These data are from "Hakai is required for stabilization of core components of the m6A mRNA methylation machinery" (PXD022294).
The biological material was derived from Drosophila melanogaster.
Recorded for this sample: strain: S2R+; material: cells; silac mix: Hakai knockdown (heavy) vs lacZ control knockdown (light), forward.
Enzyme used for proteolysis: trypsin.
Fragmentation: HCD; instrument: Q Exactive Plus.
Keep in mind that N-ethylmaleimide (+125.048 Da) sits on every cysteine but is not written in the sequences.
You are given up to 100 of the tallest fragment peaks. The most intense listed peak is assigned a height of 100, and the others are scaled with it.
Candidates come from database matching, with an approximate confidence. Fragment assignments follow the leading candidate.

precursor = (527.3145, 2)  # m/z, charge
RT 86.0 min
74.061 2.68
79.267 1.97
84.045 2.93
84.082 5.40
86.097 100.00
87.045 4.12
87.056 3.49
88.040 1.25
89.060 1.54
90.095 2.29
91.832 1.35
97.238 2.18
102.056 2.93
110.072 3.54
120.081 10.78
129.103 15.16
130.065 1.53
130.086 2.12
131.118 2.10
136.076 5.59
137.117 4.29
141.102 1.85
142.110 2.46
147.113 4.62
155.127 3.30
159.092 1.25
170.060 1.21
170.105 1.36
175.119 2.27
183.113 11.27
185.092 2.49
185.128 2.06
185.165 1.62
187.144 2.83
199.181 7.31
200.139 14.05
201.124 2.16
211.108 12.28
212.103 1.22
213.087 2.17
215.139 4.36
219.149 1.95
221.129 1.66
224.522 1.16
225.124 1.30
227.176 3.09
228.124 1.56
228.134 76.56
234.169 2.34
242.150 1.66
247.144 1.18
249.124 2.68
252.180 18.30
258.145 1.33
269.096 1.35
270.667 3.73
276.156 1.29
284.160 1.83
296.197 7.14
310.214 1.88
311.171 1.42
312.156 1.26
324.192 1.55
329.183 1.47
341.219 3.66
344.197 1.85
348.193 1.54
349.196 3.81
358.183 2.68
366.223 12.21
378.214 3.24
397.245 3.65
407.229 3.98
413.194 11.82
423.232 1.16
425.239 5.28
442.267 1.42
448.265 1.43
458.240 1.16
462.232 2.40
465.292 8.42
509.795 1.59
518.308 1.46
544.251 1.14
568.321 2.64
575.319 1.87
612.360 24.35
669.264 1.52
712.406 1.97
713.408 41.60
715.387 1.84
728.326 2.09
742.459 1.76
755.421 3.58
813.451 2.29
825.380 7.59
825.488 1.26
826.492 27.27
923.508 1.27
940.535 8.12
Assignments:
155.13: y(1) +K(+8)
252.18: y(2) +P
366.22: y(3) +N
465.29: y(4) +V
612.36: y(5) +F
713.41: y(6) +T
826.49: y(7) +I
940.54: y(8) +N
228.13: b(2) +LN
341.22: b(3) +I
442.27: b(4) +T
137.12: y(1)-H2O
234.17: y(2)-H2O
349.20: y(3)-NH3
448.27: y(4)-NH3
923.51: y(8)-NH3
211.11: b(2)-NH3
324.19: b(3)-NH3
425.24: b(4)-NH3
200.14: a(2)
518.31: parent-H2O²⁺
187.14: internal IT-CO
212.10: internal NP
215.14: internal IT
219.15: internal FV-CO
221.13: internal TF-CO
247.14: internal FV
249.12: internal TF
311.17: internal VNP
329.18: internal NIT
348.19: internal TFV
458.24: internal FVNP
462.23: internal TFVN
74.06: imm(T)
86.10: imm(L/I)
87.06: imm(N)
120.08: imm(F)
Suggested sequence: LNITFVNPK(+8) - very high
Mods: a heavy SILAC label on K9; Chemical formula: C43[13C]6H80N10[15N]2O13; Error: +3.3 ppm; Bond coverage: 8 of 8; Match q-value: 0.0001; Protein: Large subunit GTPase 1 homolog (Ns3, Q9W590); Neutral mass: 1052.614 Da